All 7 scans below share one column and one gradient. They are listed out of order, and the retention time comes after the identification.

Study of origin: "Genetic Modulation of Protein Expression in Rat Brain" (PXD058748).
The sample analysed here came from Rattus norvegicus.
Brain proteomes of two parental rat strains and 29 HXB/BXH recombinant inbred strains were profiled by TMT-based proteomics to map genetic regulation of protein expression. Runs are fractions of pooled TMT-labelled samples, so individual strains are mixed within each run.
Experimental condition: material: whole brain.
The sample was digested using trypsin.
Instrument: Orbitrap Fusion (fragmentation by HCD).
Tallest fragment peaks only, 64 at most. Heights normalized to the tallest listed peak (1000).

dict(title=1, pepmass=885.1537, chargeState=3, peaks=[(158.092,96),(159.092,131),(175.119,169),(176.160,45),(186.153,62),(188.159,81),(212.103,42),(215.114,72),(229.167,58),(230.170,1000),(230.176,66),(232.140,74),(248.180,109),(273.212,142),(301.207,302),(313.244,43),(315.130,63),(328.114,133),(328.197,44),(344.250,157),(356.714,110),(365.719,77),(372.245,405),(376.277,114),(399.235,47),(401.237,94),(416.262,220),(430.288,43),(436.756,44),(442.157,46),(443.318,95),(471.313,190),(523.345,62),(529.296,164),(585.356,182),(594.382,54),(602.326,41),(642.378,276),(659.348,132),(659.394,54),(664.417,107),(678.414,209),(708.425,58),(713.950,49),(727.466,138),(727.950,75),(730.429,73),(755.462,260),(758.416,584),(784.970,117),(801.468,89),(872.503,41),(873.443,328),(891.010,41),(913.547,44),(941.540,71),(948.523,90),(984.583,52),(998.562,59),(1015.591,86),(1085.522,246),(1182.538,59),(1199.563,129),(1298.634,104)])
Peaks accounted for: 175.119 y1 | 232.140 y2 | 416.262 y4 | 602.326 y6 | 659.348 y7 | 758.416 y8 | 873.443 y9 | 1085.522 y11 | 1199.563 y12 | 1298.634 y13 | 301.207 b1 | 372.245 b2 | 471.313 b3 | 585.356 b4 | 642.378 b5 | 755.462 b6 | 941.540 b7 | 998.562 b8 | 678.414 b9 2+ | 727.950 b10 2+ | 784.970 b11 2+ | 891.010 b13 2+ | 948.523 b14 2+ | 158.092 y1-NH3 | 215.114 y2-NH3 | 328.197 y3-NH3 | 399.235 y4-NH3 | 1182.538 y12-NH3 | 273.212 a1 | 344.250 a2 | 443.318 a3 | 727.466 a6 | 913.547 a7 | 212.103 NP internal | 315.130 GGEA internal | 328.114 PDD internal | 442.157 NPDD internal | 159.092 imm W | 230.170 intact tag
Sequences that fit:
1. [TMT6plex]-AAVNGLWGK[TMT6plex]VNPDDVGGEALGR | confident
Retention time: 45.9 min

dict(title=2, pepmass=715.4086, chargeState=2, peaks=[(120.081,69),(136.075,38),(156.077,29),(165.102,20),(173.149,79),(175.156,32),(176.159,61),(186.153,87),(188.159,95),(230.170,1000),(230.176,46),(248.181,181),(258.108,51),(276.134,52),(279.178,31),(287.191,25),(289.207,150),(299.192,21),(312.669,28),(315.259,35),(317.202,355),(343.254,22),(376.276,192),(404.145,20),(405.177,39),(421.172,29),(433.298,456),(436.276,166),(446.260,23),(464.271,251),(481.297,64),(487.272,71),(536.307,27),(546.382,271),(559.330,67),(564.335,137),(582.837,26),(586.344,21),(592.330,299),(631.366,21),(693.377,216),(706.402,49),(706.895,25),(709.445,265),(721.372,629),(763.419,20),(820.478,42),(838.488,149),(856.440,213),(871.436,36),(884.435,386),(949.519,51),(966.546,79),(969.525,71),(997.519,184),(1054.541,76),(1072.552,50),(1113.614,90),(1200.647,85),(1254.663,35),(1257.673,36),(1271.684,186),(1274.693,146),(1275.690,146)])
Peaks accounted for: 376.276 y1 | 433.298 y2 | 546.382 y3 | 709.445 y4 | 838.488 y5 | 966.546 y6 | 1113.614 y7 | 317.202 b1 | 464.271 b2 | 592.330 b3 | 721.372 b4 | 884.435 b5 | 997.519 b6 | 1054.541 b7 | 820.478 y5-H2O | 949.519 y6-NH3 | 446.260 b2-H2O | 289.207 a1 | 436.276 a2 | 564.335 a3 | 693.377 a4 | 856.440 a5 | 969.525 a6 | 706.402 p-H2O 2+ | 706.895 p-NH3 2+ | 258.108 QE internal | 276.134 FQ internal | 405.177 FQE internal | 421.172 QEY internal | 120.081 imm F | 136.075 imm Y | 230.170 intact tag
Sequences that fit:
1. [TMT6plex]-SFQEYLGK[TMT6plex] | confident
Retention time: 37.9 min

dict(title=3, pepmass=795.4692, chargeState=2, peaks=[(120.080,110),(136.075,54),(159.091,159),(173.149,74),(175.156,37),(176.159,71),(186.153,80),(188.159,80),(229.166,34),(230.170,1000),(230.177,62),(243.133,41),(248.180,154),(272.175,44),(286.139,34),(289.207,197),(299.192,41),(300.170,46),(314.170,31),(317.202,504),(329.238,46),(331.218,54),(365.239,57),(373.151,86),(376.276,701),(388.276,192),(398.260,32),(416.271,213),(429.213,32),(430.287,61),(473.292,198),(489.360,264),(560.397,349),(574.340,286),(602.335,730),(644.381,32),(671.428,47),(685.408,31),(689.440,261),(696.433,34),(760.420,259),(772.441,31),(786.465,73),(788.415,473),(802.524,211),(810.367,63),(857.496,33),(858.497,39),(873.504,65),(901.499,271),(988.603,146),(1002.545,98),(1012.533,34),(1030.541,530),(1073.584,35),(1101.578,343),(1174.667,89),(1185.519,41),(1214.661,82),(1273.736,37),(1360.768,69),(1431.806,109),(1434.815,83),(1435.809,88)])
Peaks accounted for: 376.276 y1 | 489.360 y2 | 560.397 y3 | 689.440 y4 | 802.524 y5 | 988.603 y6 | 1174.667 y8 | 1273.736 y9 | 317.202 b1 | 416.271 b2 | 473.292 b3 | 602.335 b4 | 788.415 b5 | 901.499 b6 | 1030.541 b7 | 1101.578 b8 | 1214.661 b9 | 671.428 y4-H2O | 398.260 b2-H2O | 1012.533 b7-H2O | 289.207 a1 | 388.276 a2 | 574.340 a4 | 760.420 a5 | 873.504 a6 | 1002.545 a7 | 1073.584 a8 | 786.465 p-H2O 2+ | 243.133 LE internal | 272.175 WL-CO internal | 286.139 VGE internal | 300.170 WL internal | 314.170 LEA internal | 373.151 GEW internal | 429.213 EWL internal | 159.091 imm W | 230.170 intact tag
Sequences that fit:
1. [TMT6plex]-SVGEWLEAIK[TMT6plex] | confident
Retention time: 55.5 min

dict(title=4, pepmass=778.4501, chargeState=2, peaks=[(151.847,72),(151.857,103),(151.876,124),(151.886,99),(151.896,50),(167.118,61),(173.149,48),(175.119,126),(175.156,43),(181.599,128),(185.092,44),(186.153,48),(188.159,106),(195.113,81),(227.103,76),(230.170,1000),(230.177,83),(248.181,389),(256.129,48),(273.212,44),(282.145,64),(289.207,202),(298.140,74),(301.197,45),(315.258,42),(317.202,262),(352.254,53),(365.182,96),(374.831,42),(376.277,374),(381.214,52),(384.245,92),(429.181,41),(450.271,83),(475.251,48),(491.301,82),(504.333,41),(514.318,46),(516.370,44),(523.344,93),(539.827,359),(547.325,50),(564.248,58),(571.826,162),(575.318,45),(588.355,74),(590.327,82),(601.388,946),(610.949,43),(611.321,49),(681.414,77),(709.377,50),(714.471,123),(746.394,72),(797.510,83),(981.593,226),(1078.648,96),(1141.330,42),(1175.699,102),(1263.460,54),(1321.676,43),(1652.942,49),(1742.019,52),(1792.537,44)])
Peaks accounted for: 376.277 y1 | 504.333 y2 | 601.388 y3 | 714.471 y4 | 571.826 y8 2+ | 317.202 b1 | 797.510 y5-CH4SO | 981.593 y7-CH4SO | 1078.648 y8-CH4SO | 539.827 y8-CH4SO 2+ | 1175.699 y9-CH4SO | 289.207 a1 | 282.145 PPS internal | 429.181 PPSM[Oxidation] internal | 230.170 intact tag
Sequences that fit:
1. [TMT6plex]-SPPPSM[Oxidation]LPQK[TMT6plex] | confident
Retention time: 22.6 min

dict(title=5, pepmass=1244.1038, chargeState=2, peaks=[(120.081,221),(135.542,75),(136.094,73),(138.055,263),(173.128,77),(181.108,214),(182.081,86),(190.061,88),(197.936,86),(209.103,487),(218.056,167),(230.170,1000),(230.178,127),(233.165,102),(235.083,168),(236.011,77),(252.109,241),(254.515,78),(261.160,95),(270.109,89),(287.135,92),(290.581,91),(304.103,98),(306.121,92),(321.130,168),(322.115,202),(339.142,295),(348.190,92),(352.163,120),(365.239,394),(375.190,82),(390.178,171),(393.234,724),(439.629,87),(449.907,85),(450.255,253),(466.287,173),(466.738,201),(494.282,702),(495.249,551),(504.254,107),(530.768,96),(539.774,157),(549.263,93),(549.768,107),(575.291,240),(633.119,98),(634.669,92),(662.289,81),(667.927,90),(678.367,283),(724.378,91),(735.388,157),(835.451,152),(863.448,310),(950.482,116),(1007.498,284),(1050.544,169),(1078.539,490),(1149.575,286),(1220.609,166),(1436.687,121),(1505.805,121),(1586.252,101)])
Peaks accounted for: 182.081 y1 | 390.178 y3 | 393.234 b1 | 494.282 b2 | 678.367 b4 | 735.388 b5 | 863.448 b6 | 950.482 b7 | 1007.498 b8 | 1078.539 b9 | 1149.575 b10 | 1220.609 b11 | 1436.687 b13 | 365.239 a1 | 466.287 a2 | 835.451 a6 | 1050.544 a9 | 287.135 SGAA internal | 321.130 SNH-H2O internal | 339.142 SNH internal | 348.190 SLF internal | 120.081 imm F | 230.170 intact tag
Sequences that fit:
1. [TMT6plex]-YTPSGQSGAAASESLFISNHAY | confident
Retention time: 41.9 min

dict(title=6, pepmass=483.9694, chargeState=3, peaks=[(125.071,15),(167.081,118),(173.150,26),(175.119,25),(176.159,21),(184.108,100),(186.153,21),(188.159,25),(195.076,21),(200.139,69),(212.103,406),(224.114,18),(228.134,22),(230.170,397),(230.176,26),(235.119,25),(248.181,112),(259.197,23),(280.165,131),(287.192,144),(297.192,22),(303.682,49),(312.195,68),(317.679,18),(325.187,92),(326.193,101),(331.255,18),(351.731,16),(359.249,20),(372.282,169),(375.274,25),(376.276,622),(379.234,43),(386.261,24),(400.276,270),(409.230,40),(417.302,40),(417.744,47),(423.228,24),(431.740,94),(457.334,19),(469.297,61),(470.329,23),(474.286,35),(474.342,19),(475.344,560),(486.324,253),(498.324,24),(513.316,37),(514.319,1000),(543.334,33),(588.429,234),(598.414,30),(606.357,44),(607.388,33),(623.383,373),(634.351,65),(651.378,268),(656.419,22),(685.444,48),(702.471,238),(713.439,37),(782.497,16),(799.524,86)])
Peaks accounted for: 376.276 y1 | 475.344 y2 | 588.429 y3 | 702.471 y4 | 799.524 y5 | 287.192 b1 | 400.276 b2 | 514.319 b3 | 651.378 b4 | 326.193 b4 2+ | 431.740 b6 2+ | 359.249 y1-NH3 | 457.334 y2-H2O | 685.444 y4-NH3 | 782.497 y5-NH3 | 634.351 b4-NH3 | 317.679 b4-NH3 2+ | 423.228 b6-NH3 2+ | 259.197 a1 | 372.282 a2 | 486.324 a3 | 623.383 a4 | 184.108 PN-CO internal | 200.139 LN-CO internal | 212.103 PN internal | 228.134 LN internal | 235.119 HP internal | 325.187 PNI internal | 230.170 intact tag
Sequences that fit:
1. [TMT6plex]-GLNHPNIVK[TMT6plex] | confident
Retention time: 20.8 min

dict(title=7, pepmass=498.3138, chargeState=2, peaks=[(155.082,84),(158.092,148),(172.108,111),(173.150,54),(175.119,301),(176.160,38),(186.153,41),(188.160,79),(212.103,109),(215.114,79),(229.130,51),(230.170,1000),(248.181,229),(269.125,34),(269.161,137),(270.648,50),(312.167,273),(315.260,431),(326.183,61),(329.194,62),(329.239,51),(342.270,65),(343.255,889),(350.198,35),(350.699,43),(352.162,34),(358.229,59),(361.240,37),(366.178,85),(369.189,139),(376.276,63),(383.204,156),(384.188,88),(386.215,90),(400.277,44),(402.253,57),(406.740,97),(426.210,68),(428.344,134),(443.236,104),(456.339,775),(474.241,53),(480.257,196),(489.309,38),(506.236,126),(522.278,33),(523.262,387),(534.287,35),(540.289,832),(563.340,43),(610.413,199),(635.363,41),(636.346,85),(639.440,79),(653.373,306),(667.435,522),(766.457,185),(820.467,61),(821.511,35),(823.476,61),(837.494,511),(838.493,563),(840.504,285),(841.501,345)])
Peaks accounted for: 175.119 y1 | 329.194 y3 | 386.215 y4 | 443.236 y5 | 540.289 y6 | 270.648 y6 2+ | 653.373 y7 | 343.255 b1 | 456.339 b2 | 610.413 b4 | 667.435 b5 | 821.511 b7 | 158.092 y1-NH3 | 215.114 y2-NH3 | 312.167 y3-NH3 | 369.189 y4-NH3 | 426.210 y5-NH3 | 523.262 y6-NH3 | 636.346 y7-NH3 | 315.260 a1 | 428.344 a2 | 639.440 a5 | 489.309 p-H2O 2+ | 155.082 PG internal | 212.103 PGG internal | 269.125 GGPG internal | 366.178 PGGPG internal | 230.170 intact tag
Sequences that fit:
1. [TMT6plex]-LLPGGPGR | confident
Retention time: 24.4 min